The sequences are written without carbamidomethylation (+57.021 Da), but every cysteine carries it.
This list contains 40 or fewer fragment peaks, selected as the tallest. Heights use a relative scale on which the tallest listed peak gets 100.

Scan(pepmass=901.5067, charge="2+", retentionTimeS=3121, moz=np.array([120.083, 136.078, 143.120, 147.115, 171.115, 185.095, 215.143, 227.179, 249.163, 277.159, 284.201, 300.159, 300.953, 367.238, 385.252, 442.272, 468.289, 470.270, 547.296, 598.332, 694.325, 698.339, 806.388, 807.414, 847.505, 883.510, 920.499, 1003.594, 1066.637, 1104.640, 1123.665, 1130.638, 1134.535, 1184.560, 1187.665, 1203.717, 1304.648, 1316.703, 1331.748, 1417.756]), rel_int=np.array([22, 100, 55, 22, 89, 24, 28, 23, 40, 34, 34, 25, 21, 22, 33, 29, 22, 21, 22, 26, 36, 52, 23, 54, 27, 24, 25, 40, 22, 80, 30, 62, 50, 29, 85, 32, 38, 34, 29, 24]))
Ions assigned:
147.115  y1+
547.296  y7+
694.325  y8+
807.414  y9+
920.499  y10+
1130.638  y12+
1187.665  y13+
1316.703  y14+
1417.756  y15+
171.115  b2+
284.201  b3+
385.252  b4+
1066.637  y12-CH4SO+
1123.665  y13-CH4SO+
367.238  b4-H2O+
468.289  b5-H2O+
143.120  a2+
215.143  internal IT
227.179  internal LL
Possible peptides:
* AVITTEGPLLIM(ox)AGAGSGK - 99%
Modifications: oxidation on M12; Theoretical neutral mass: 1800.9655 Da; Matched intensity: 49%; Bond coverage: 11 of 18; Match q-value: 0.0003; From protein: ATP-dependent DNA helicase (pcrA, A0A2X0S2N2); Residues: 19-37; Organism: Brochothrix thermosphacta; Stretches of unproven order: A1-V2, P8-L9, A13-G18
Probably co-isolated: VAEGLQVTGVVTSIQTAK, charge 2, m/z 901.03; its peaks: b3+ 300.159, b5+ 470.270, b6+ 598.332, y8+ 847.505, y10+ 1003.594, y11+ 1104.640, y12+ 1203.717

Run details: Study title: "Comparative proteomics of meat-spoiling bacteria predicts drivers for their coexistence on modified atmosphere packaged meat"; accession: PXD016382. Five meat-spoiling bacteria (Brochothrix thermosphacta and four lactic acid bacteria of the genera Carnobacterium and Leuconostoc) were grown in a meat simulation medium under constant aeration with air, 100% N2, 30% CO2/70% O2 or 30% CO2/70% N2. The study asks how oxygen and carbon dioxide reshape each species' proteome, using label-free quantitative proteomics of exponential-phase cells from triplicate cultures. Experimental condition: material: bacterial cells; medium: meat simulation medium; time: exponential growth phase. Proteins were subjected to digestion with trypsin. Run on Q Exactive HF-X, fragmented with HCD.